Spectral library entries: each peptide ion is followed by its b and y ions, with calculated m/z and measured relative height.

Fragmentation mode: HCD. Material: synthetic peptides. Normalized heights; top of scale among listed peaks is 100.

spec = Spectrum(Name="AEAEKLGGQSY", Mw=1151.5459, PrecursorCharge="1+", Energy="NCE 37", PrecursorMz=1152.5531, msms={182.081: (3, "y1"), 201.087: (100, "b2"), 269.113: (3, "y2"), 272.124: (53, "b3"), 401.167: (20, "b4"), 529.262: (4, "b5"), 642.346: (26, "b6"), 699.367: (6, "b7"), 752.394: (7, "y7"), 756.389: (2, "b8")})

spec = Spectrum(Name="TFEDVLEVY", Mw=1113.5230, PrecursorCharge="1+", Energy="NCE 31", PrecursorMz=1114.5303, msms={182.081: (6, "y1"), 249.123: (62, "b2"), 281.150: (12, "y2"), 378.166: (28, "b3"), 493.193: (100, "b4"), 592.261: (44, "b5"), 705.345: (21, "b6"), 834.388: (16, "b7"), 933.456: (2, "b8")})

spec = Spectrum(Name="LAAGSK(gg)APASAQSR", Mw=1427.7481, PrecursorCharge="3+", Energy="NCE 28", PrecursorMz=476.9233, msms={175.119: (2, "y1"), 185.128: (38, "b2"), 256.166: (4, "b3"), 262.151: (3, "y2"), 321.682: (1, "b6²⁺"), 357.201: (1, "b7²⁺"), 358.688: (26, "y7²⁺"), 390.210: (7, "y3"), 394.206: (3, "y8²⁺"), 400.219: (2, "b5"), 461.247: (10, "y4"), 515.275: (8, "y9²⁺"), 548.279: (33, "y5"), 558.791: (7, "y10²⁺"), 587.302: (10, "y11²⁺"), 619.316: (16, "y6"), 622.821: (35, "y12²⁺"), 642.357: (3, "b6"), 658.339: (22, "y13²⁺"), 713.394: (8, "b7"), 716.369: (100, "y7"), 787.406: (30, "y8"), 1029.544: (1, "y9")})

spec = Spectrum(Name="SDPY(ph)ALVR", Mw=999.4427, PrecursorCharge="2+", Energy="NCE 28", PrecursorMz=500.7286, msms={175.119: (2, "y1"), 203.066: (4, "b2"), 274.187: (1, "y2"), 399.699: (100, "y6²⁺"), 457.213: (2, "y7²⁺"), 458.309: (3, "y4"), 701.338: (4, "y5"), 798.391: (19, "y6")})